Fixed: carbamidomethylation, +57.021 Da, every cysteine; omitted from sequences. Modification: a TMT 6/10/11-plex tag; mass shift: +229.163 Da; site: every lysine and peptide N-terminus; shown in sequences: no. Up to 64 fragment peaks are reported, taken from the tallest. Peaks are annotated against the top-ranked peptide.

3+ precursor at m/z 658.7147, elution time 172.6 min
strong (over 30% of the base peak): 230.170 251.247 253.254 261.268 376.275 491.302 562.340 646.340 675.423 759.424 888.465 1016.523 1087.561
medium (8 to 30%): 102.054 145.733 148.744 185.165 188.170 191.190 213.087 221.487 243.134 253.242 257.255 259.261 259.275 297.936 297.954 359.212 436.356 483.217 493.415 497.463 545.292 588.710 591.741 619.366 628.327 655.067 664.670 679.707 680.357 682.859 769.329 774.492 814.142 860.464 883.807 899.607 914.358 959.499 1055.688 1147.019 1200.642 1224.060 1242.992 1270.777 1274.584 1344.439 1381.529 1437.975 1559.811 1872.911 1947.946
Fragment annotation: {"y1 +K": 376.275, "y2 +D": 491.302, "y3 +A": 562.340, "y4 +L": 675.423, "y5 +V": 774.492, "b1 +E": 359.212, "b2 +W": 545.292, "b3 +T": 646.340, "b4 +L": 759.424, "b5 +E": 888.465, "b6 +A": 959.499, "b7 +G": 1016.523, "b8 +A": 1087.561, "b9 +L": 1200.642, "b3-H2O": 628.327, "int LE": 243.134, "imm. E": 102.054, "intact tag": 230.170}
Top hit: EWTLEAGALVLADK (99%)
Modified residues: only the fixed ones
Elemental formula: C85[13C]8H150N18[15N]2O26
Calculated mass: 1973.1239 Da
Error: -0.8 ppm
Explained intensity: 56%
Cleavages seen: 13 of 13
Protein match: DNA replication licensing factor MCM2 (MGAL_10B053818, A0A8B6EC17)
Protein positions: 556-569
Organism: Mytilus galloprovincialis
Observed mass: 1973.122 Da

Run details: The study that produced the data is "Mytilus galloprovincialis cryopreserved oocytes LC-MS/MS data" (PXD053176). The sample comes from Mytilus galloprovincialis. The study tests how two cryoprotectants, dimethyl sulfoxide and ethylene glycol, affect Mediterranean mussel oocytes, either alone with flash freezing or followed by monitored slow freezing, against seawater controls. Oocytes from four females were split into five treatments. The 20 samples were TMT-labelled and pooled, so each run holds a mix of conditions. Sample details: material: oocytes; multiplexed conditions: seawater control, DMSO 1.5 M, ethylene glycol 1.5 M, each cryoprotectant with flash freezing or monitored slow freezing; fraction: 5. enzyme=trypsin. The experiment used LTQ Orbitrap Elite as its mass spectrometer.